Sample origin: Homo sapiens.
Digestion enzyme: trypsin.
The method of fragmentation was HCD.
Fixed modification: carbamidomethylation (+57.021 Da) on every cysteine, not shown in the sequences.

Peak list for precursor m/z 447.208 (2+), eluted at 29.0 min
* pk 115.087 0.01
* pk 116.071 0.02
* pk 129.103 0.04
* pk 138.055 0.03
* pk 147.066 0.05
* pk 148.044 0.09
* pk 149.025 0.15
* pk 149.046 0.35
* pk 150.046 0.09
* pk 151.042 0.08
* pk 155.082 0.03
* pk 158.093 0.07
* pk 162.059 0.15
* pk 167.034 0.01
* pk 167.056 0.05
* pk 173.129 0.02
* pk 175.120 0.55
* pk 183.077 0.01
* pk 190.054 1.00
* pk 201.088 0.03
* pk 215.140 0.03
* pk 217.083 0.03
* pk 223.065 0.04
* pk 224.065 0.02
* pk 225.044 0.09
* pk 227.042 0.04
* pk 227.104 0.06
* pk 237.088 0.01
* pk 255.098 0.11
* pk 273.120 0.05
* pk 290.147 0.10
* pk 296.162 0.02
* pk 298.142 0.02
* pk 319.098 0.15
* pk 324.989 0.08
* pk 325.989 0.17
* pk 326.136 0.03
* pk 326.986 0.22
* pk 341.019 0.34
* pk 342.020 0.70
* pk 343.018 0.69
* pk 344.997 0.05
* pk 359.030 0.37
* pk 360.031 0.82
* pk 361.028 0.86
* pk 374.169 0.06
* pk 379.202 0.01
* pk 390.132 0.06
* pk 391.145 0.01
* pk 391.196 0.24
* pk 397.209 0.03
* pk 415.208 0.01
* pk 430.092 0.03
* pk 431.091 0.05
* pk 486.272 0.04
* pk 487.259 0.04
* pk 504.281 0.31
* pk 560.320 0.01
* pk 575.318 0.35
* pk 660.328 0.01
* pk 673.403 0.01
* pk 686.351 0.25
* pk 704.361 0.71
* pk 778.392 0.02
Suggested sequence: [Acetyl]-M[Oxidation]EALTDR
How sure: high
Alternative assignments: -
Calculated monoisotopic mass: 892.3960 Da
Share of listed intensity explained: 43%
Measured neutral mass: 892.401 Da
Order not fixed by the main ion series: none
Peak annotations:
175.120  y(1) +R
290.147  y(2) +D
391.196  y(3) +T
504.281  y(4) +L
575.318  y(5) +A
704.361  y(6) +E
190.054  b(1) +[Acetyl]-M[Oxidation]
319.098  b(2) +E
390.132  b(3) +A
158.093  y(1)-NH3
273.120  y(2)-NH3
374.169  y(3)-NH3
486.272  y(4)-H2O
487.259  y(4)-NH3
686.351  y(6)-H2O
255.098  b(2)-CH4SO
326.136  b(3)-CH4SO
162.059  a(1)
415.208  prec-CH4SO²⁺
183.077  internal-EA-H2O
201.088  internal-EA
215.140  internal-LT
217.083  internal-TD